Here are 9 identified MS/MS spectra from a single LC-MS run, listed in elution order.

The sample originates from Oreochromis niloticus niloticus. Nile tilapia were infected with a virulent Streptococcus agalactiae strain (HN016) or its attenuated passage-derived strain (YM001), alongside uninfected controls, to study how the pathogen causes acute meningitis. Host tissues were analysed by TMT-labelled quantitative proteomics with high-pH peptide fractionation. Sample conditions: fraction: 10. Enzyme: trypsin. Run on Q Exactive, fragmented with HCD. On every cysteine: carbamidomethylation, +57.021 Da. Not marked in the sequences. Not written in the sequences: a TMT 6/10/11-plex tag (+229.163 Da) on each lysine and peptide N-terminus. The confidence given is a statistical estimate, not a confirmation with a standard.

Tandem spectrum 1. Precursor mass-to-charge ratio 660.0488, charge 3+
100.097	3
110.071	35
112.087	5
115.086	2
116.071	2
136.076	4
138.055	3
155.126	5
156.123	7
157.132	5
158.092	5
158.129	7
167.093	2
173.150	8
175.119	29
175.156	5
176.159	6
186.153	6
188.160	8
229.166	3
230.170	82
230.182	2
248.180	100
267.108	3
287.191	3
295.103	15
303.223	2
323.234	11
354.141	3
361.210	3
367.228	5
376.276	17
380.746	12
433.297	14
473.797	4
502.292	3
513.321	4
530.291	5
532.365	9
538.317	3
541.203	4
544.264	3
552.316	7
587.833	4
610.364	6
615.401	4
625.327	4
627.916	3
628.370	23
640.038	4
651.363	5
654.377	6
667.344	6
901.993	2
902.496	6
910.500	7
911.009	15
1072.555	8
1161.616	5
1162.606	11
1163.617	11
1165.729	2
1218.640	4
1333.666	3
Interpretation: MKQEQDDLKR (90%)
Chemical formula: C76[13C]12H151N20[15N]3O25S
Backbone bonds with an ion: 6 of 9
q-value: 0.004
Order not fixed by the main ion series: K2-E4, L8-K9
Peak labels: 112.09 [imm R-NH3], 158.09 [y_1-NH3+], 175.12 [y_1+], 230.17 [tag ion], 323.23 [y_3++], 361.21 [b_1+], 380.75 [y_4++], 502.29 [y_6++], 552.32 [b_5++], 654.38 [parent-NH3+++], 667.34 [b_7++], 1218.64 [b_6+], 1333.67 [b_7+]

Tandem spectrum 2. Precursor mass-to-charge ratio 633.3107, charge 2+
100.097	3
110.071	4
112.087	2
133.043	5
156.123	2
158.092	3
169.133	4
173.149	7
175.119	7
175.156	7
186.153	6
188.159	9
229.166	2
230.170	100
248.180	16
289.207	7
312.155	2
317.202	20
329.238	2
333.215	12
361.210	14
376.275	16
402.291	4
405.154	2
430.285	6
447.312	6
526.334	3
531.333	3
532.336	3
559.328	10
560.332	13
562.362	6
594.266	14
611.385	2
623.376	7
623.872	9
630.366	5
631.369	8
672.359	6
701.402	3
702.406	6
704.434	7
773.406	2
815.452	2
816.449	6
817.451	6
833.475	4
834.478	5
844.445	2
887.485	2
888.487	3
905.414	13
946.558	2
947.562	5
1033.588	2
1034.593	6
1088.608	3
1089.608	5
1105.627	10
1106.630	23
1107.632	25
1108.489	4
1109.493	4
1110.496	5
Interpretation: MPVDTACSR (90%)
Chemical formula: C48[13C]4H89N14[15N]O17S2
Backbone bonds with an ion: 5 of 8
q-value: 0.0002
Order not fixed by the main ion series: P2-D4, C7-S8
Peak labels: 112.09 [imm R-NH3], 133.04 [imm C(cam)], 158.09 [y_1-NH3+], 175.12 [y_1+], 230.17 [tag ion], 333.22 [a_1+], 361.21 [b_1+], 405.15 [y_3-NH3+], 594.27 [y_5+], 672.36 [b_4+], 773.41 [b_5+], 816.45 [a_6+], 817.45 [a_6+ isotope], 844.45 [b_6+], 905.41 [y_8+]

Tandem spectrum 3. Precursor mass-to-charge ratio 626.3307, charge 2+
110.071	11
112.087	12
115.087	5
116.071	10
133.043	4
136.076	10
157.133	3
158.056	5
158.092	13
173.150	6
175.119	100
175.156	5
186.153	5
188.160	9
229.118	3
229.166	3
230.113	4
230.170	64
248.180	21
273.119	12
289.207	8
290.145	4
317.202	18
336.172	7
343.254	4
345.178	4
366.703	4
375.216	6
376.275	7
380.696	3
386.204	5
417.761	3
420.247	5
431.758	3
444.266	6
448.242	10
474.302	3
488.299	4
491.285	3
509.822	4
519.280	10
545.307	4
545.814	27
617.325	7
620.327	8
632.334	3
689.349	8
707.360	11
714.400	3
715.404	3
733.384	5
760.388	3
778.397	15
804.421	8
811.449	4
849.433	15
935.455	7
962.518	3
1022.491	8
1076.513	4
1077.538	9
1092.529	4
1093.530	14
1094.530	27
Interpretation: SMATSAALDR (99%)
Chemical formula: C48[13C]4H91N14[15N]O18S
Backbone bonds with an ion: 9 of 9
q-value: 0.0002
Order not fixed by the main ion series: none
Peak labels: 112.09 [imm R-NH3], 158.09 [y_1-NH3+], 175.12 [y_1+], 229.12 [int LD], 230.11 [int SAA], 230.17 [tag ion], 273.12 [y_2-NH3+], 289.21 [a_1+], 290.15 [y_2+], 317.20 [b_1+], 386.20 [y_3-NH3+], 420.25 [a_2+], 448.24 [b_2+], 491.29 [a_3+], 519.28 [b_3+], 545.31 [y_5+], 617.33 [parent-H2O++], 620.33 [b_4+], 632.33 [y_6+], 689.35 [b_5-H2O+], 707.36 [b_5+], 733.38 [y_7+], 760.39 [b_6-H2O+], 778.40 [b_6+], 804.42 [y_8+], 849.43 [b_7+], 935.46 [y_9+], 962.52 [b_8+], 1077.54 [b_9+]

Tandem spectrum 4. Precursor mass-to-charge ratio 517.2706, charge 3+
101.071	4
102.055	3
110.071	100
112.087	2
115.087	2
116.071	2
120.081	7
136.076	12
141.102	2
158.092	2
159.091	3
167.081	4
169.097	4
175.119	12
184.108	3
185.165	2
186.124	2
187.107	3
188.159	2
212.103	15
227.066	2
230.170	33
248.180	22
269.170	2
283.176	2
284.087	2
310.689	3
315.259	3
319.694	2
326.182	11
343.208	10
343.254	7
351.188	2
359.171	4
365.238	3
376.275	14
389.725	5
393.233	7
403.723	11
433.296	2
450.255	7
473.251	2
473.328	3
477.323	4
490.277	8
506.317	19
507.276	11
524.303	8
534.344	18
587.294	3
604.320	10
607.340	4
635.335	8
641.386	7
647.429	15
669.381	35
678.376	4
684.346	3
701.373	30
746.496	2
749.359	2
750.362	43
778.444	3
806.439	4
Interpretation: YGGQDVPNFPAR (99%)
Chemical formula: C67[13C]4H105N18[15N]O20
Backbone bonds with an ion: 10 of 11
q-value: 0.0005
Order not fixed by the main ion series: P10-A11
Peak labels: 101.07 [imm Q], 112.09 [imm R-NH3], 120.08 [imm F], 136.08 [imm Y], 158.09 [y_1-NH3+], 175.12 [y_1+], 230.17 [tag ion], 326.18 [y_3-NH3+], 343.21 [y_3+], 351.19 [y_6++], 359.17 [int PNF], 365.24 [a_1+], 393.23 [b_1+], 450.26 [b_2+], 473.25 [y_4-NH3+], 490.28 [y_4+], 507.28 [b_3+], 587.29 [y_5-NH3+], 604.32 [y_5+], 607.34 [a_4+], 635.34 [b_4+], 684.35 [y_6-NH3+], 701.37 [y_6+], 750.36 [b_5+]

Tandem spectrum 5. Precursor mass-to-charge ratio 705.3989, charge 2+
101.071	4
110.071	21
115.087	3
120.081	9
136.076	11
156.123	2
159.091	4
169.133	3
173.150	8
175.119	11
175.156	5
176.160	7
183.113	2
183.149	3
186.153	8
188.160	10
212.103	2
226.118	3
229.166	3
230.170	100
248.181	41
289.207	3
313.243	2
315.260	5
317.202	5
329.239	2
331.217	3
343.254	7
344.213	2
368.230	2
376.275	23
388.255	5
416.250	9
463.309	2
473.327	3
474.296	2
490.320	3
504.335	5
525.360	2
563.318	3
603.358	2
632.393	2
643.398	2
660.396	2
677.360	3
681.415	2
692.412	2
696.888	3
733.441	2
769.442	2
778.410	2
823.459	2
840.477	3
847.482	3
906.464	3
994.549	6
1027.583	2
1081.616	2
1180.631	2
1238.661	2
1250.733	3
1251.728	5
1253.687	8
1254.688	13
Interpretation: WFSQQQK (95%)
Chemical formula: C60[13C]8H102N14[15N]2O16
Backbone bonds with an ion: 5 of 6
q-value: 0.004
Order not fixed by the main ion series: S3-Q4
Peak labels: 101.07 [imm Q], 120.08 [imm F], 159.09 [imm W], 230.17 [tag ion], 376.28 [y_1+], 388.26 [a_1+], 416.25 [b_1+], 504.34 [y_2+], 563.32 [b_2+], 632.39 [y_3+], 696.89 [parent-NH3++], 778.41 [b_4+], 847.48 [y_5+], 906.46 [b_5+], 994.55 [y_6+]

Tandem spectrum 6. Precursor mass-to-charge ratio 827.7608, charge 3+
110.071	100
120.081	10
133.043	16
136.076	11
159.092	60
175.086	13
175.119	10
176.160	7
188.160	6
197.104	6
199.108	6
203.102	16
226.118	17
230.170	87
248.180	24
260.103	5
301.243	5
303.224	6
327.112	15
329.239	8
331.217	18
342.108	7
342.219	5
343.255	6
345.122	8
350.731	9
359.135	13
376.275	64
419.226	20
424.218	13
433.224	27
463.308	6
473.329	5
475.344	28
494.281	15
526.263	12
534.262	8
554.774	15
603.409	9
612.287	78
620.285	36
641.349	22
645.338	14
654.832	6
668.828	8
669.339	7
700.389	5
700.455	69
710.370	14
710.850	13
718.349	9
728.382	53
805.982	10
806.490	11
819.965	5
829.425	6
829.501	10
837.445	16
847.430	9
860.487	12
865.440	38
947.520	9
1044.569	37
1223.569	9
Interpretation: TYFSHWGDLTPSCPQVK (99%)
Chemical formula: C108[13C]8H171N25[15N]2O31S
Backbone bonds with an ion: 15 of 16
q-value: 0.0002
Order not fixed by the main ion series: P14-Q15
Peak labels: 110.07 [imm H], 120.08 [imm F], 133.04 [imm C(cam)], 136.08 [imm Y], 159.09 [imm W], 199.11 [int TP], 226.12 [int PQ], 230.17 [tag ion], 303.22 [a_1+], 327.11 [int PSC-H2O], 331.22 [b_1+], 342.22 [y_4-NH3++], 345.12 [int PSC], 350.73 [y_4++], 359.14 [int WGD], 376.28 [y_1+], 424.22 [b_5-H2O++], 433.22 [b_5++], 475.34 [y_2+], 494.28 [b_2+], 526.26 [b_6++], 554.77 [b_7++], 612.29 [b_8++], 641.35 [b_3+], 668.83 [b_9++], 700.39 [a_4+], 700.46 [y_4+], 710.37 [b_4-H2O+], 728.38 [b_4+], 837.45 [a_5+], 847.43 [b_5-H2O+], 860.49 [y_5+], 865.44 [b_5+], 947.52 [y_6+], 1044.57 [y_7+], 1223.57 [b_8+]

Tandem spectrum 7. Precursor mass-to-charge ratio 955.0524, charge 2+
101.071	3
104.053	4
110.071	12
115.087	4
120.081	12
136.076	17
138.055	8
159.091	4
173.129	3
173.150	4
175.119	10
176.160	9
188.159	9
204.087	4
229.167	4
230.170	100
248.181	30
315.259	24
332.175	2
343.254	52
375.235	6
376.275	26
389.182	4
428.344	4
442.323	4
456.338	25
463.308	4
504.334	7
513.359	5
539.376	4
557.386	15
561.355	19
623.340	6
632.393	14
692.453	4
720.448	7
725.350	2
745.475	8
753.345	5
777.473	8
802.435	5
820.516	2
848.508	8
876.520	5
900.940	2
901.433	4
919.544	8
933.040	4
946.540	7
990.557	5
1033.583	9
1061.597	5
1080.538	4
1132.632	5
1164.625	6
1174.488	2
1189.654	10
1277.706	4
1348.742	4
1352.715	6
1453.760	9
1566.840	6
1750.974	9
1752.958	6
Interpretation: LITYGAANMLAGQK (99%)
Chemical formula: C80[13C]8H147N19[15N]2O23S
Backbone bonds with an ion: 13 of 13
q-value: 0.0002
Order not fixed by the main ion series: none
Peak labels: 101.07 [imm Q], 104.05 [imm M], 136.08 [imm Y], 230.17 [tag ion], 315.26 [a_1+], 343.25 [b_1+], 376.28 [y_1+], 428.34 [a_2+], 456.34 [b_2+], 504.33 [y_2+], 539.38 [b_3-H2O+], 557.39 [b_3+], 561.36 [y_3+], 632.39 [y_4+], 692.45 [a_4+], 720.45 [b_4+], 745.48 [y_5+], 777.47 [b_5+], 820.52 [a_6+], 848.51 [b_6+], 876.52 [y_6+], 919.54 [b_7+], 946.54 [parent-NH3++], 990.56 [y_7+], 1033.58 [b_8+], 1061.60 [y_8+], 1132.63 [y_9+], 1164.63 [b_9+], 1189.65 [y_10+], 1277.71 [b_10+], 1348.74 [b_11+], 1352.72 [y_11+], 1453.76 [y_12+], 1566.84 [y_13+]

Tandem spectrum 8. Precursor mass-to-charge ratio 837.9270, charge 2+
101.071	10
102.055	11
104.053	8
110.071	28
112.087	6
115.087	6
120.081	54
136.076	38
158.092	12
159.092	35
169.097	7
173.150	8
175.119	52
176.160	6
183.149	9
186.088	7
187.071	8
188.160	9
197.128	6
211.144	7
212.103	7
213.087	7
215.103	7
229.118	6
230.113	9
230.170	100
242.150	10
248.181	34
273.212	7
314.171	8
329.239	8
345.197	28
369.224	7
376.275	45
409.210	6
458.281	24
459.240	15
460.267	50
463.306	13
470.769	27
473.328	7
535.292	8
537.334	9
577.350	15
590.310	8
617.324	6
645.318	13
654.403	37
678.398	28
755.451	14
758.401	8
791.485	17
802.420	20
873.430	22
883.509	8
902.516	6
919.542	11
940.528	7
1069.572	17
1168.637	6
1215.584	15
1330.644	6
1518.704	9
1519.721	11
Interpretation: DNWLDNIDWVR (99%)
Chemical formula: C73[13C]4H112N19[15N]O22
Backbone bonds with an ion: 7 of 10
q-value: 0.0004
Order not fixed by the main ion series: N6-D8, W9-V10
Peak labels: 112.09 [imm R-NH3], 158.09 [y_1-NH3+], 159.09 [imm W], 175.12 [y_1+], 230.17 [tag ion], 345.20 [b_1+], 459.24 [b_2+], 460.27 [y_3+], 617.32 [a_3+], 645.32 [b_3+], 758.40 [b_4+], 802.42 [y_6+], 873.43 [b_5+], 1215.58 [b_8+], 1330.64 [y_10+]

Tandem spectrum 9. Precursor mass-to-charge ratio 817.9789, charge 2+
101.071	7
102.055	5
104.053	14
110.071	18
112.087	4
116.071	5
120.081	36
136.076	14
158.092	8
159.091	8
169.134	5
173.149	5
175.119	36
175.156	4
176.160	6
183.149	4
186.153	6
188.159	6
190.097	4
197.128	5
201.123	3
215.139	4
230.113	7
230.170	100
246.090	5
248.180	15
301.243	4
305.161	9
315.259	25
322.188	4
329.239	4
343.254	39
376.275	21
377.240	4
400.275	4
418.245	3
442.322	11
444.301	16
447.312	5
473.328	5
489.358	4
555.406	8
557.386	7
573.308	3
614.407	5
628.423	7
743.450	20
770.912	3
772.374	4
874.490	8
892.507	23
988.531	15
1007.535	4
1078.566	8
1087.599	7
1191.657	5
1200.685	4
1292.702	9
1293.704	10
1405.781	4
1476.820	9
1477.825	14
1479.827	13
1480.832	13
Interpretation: LTLADMNVLLFR (99%)
Chemical formula: C72[13C]4H128N17[15N]O19S
Backbone bonds with an ion: 11 of 11
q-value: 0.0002
Order not fixed by the main ion series: none
Peak labels: 104.05 [imm M], 112.09 [imm R-NH3], 120.08 [imm F], 158.09 [y_1-NH3+], 175.12 [y_1+], 197.13 [int TL-H2O], 215.14 [int TL], 230.17 [tag ion], 246.09 [int MN], 305.16 [y_2-NH3+], 315.26 [a_1+], 322.19 [y_2+], 343.25 [b_1+], 418.25 [y_3-NH3+], 444.30 [b_2+], 557.39 [b_3+], 628.42 [b_4+], 743.45 [b_5+], 874.49 [b_6+], 892.51 [y_7+], 988.53 [b_7+], 1007.54 [y_8+], 1078.57 [y_9+], 1087.60 [b_8+], 1191.66 [y_10+], 1200.69 [b_9+], 1292.70 [y_11+], 1293.70 [y_11+ isotope]